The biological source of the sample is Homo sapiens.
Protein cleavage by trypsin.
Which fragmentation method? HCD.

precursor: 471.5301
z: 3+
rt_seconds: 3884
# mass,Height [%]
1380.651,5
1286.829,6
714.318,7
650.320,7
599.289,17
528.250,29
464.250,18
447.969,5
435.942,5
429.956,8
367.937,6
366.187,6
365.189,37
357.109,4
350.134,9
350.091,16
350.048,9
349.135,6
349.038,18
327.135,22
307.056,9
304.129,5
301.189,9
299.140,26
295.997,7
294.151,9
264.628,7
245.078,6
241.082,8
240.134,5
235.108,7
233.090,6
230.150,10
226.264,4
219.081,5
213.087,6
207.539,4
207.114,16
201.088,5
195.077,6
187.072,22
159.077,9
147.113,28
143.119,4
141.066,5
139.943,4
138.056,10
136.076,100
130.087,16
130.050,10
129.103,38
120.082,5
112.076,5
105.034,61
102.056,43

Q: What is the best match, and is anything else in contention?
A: YYADGEDAYAM[Oxidation]K [0.99]

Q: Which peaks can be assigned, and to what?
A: imm. E = 102.056; y1-H2O = 129.103; y1-NH3 = 130.087; imm. Y = 136.076; y1 = 147.113; y2-CH4SO = 230.150; y4^2 = 264.628; y2 = 294.151; a2 = 299.140; y3-CH4SO = 301.189; b2 = 327.135; internal YAD = 350.134; y3 = 365.189; y4-CH4SO = 464.250; y4 = 528.250; y5 = 599.289; y6-CH4SO = 650.320; y6 = 714.318